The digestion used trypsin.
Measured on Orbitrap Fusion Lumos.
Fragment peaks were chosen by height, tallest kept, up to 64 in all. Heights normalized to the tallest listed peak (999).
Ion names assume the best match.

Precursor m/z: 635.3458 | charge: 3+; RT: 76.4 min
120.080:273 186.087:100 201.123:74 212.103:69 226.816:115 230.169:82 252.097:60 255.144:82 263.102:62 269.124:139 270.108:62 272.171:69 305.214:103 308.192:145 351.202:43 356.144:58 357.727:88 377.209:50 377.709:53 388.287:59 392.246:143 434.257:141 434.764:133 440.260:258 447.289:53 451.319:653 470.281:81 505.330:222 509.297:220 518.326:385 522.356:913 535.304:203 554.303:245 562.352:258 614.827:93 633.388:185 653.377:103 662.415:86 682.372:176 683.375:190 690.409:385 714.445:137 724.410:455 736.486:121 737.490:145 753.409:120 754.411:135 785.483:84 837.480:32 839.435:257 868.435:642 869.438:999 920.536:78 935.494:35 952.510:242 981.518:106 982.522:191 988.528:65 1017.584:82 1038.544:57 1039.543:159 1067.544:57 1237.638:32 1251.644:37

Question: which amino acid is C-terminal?
It is arginine (R).

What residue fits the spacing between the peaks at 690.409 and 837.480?
The separation is 147.071, consistent with phenylalanine (F) at residue mass 147.068.

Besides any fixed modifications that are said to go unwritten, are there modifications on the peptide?
Yep: a TMTpro tag on the N-terminus and deamidation on N6.

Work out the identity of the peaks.
120.080 -> imm(F), 255.144 -> y2-NH3, 272.171 -> y2, 305.214 -> whole tag, 392.246 -> b1, 440.260 -> y4, 505.330 -> b2, 554.303 -> y5, 562.352 -> b3, 662.415 -> a4, 690.409 -> b4, 724.410 -> y7, 837.480 -> b5, 839.435 -> y8, 952.510 -> b6, 1067.544 -> y10, 1237.638 -> b9

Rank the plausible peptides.
- (+304.21)-SLGQFN(+0.98)LDGINPAPR [confident, 98%]

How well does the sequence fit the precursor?
By calculation the m/z is 635.3447, which means an error of +1.7 ppm.

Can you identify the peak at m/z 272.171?
The ion observed at m/z 272.171 is y2. It represents the last 2 residues (PR), charge 1+.

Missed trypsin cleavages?
No, none.

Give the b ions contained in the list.
b1, b2, b3, b4, b5, b6 and b9.